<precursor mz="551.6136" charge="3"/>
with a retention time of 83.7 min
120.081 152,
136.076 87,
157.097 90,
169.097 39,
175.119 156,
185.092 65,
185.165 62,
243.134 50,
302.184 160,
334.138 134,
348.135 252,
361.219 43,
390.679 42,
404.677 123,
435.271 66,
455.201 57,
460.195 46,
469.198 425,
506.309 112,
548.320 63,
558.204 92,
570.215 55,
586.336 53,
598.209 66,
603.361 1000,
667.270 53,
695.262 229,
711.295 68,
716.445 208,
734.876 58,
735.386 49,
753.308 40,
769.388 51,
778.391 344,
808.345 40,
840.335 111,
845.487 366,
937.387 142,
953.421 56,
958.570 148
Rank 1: PSEEDHLEIPAFLR (prob. 0.99)
Modifications: none; Precursor mass error: -1.0 ppm; Share of listed intensity explained: 84%; Bonds covered: 10 of 13; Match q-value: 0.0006
Fragment annotation: imm(F) 120.081; a2 157.097; int PA 169.097; y1 175.119; b2 185.092; int LE 243.134; y5 2+ 302.184; b6 2+ 348.135; b7 2+ 404.677; y3 435.271; b8-H2O 2+ 460.195; b8 2+ 469.198; y4 506.309; y9 2+ 548.320; b5 558.204; y5-NH3 586.336; y5 603.361; a6 667.270; b6 695.262; y6 716.445; y12 2+ 734.876; y13-H2O 2+ 769.388; y13 2+ 778.391; b7 808.345; y7 845.487; b8 937.387; y8 958.570

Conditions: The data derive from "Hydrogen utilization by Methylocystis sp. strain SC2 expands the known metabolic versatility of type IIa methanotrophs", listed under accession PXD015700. This sample is of Methylocystis hydrogenophila origin. Recorded for this sample: strain: SC2; material: cells. The sample was digested using trypsin. Note that the instrument was Q Exactive.